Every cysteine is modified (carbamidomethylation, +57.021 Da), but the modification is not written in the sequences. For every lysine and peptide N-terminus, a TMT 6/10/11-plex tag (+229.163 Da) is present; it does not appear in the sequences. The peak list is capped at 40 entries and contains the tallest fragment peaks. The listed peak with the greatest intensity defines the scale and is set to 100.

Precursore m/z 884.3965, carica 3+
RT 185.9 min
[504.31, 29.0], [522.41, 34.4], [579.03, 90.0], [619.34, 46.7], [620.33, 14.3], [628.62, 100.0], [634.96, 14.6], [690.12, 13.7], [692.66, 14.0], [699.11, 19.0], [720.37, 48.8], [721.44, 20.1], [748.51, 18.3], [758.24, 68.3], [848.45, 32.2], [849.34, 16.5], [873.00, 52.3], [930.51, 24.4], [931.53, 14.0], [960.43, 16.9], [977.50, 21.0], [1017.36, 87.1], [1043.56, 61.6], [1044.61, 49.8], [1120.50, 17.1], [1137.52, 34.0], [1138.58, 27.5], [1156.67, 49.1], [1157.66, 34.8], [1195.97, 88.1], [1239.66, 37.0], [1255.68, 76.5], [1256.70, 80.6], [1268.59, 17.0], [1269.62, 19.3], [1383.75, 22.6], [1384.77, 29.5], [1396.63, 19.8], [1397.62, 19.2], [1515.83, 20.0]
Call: YCDFDILVQMCEQTDNQSR [almost certain, 99%]
Modified residues: only the fixed ones; Theoretical neutral mass: 2650.1665 Da; Precursor mass error: +0.5 ppm; Backbone bonds with an ion: 12 of 18; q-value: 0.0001; From protein: Nuclear pore complex protein Nup133 (NUP133, Q8WUM0); Residues whose order the peaks leave open: Y1-D5, N16-Q17, S18-R19
Marked peaks: 504.31 (y4) | 619.34 (y5) | 720.37 (y6) | 848.45 (y7) | 977.50 (y8) | 1137.52 (y9) | 1268.59 (y10) | 634.96 (y10++) | 1396.63 (y11) | 699.11 (y11++) | 748.51 (y12++) | 930.51 (b5) | 1043.56 (b6) | 522.41 (b6++) | 1156.67 (b7) | 579.03 (b7++) | 1255.68 (b8) | 1383.75 (b9) | 692.66 (b9++) | 758.24 (b10++) | 1017.36 (b14++) | 1195.97 (b17++) | 960.43 (y8-NH3) | 1120.50 (y9-NH3) | 620.33 (y5 isotope) | 721.44 (y6 isotope) | 849.34 (y7 isotope) | 931.53 (b5 isotope) | 1044.61 (b6 isotope) | 1157.66 (b7 isotope) | 1397.62 (y11 isotope)

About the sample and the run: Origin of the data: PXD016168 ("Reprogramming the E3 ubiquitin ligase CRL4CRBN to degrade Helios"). Organism of origin: Homo sapiens. The sample: run type: fraction series; strain: Jurkat; material: cells; health: T-cell acute lymphoblastic leukemia cell line; time: 4 hours; tmt channels: vehicle (DMSO) x3, ALV1 1 µM, ALV2 1 µM; fraction: 14. Proteolytic enzyme: trypsin. Measured on Orbitrap Fusion Lumos (CID). MS2 resolution: low (0.5 m/z tolerance).